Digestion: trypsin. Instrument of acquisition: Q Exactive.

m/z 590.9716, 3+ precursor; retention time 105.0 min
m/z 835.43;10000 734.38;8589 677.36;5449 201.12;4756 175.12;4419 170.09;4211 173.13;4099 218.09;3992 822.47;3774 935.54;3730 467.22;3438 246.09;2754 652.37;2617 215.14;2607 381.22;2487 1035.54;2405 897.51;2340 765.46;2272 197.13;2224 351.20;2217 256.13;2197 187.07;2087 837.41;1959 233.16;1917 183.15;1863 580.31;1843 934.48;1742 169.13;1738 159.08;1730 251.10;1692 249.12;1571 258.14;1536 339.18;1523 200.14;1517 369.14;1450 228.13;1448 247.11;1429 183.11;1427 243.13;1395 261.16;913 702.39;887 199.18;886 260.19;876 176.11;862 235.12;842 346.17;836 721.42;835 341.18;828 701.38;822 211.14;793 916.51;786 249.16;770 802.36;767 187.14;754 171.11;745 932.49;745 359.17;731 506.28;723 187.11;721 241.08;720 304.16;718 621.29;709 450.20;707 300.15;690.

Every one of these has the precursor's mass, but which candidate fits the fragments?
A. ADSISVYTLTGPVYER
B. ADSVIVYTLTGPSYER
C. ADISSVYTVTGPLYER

C, ADISSVYTVTGPLYER.

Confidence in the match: 0.90
Annotated peaks: 159.08 a2; 175.12 y1; 187.07 b2; 256.13 internal TGP; 258.14 internal VTG; 300.15 b3; 304.16 y2; 339.18 y5++; 450.20 y3-NH3; 467.22 y3; 580.31 y4; 677.36 y5; 734.38 y6; 835.43 y7; 934.48 y8; 1035.54 y9